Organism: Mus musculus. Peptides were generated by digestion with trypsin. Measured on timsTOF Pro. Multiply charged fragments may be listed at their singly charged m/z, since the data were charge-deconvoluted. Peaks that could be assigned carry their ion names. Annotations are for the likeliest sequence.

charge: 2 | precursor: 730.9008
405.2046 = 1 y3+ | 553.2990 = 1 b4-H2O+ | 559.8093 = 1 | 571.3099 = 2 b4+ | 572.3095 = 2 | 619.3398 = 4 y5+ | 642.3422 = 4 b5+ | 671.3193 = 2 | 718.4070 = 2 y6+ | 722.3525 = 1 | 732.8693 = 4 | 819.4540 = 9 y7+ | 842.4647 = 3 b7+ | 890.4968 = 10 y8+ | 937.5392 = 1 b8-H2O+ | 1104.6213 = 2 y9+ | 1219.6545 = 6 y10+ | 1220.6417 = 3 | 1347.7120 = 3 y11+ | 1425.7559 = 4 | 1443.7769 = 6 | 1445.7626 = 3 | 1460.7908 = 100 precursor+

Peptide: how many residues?
Residues: 12.

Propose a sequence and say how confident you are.
#1 LQDK[+86.0368]ATVLTTER	90%

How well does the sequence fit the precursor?
Theory gives m/z 730.9014; the error is then -0.8 ppm.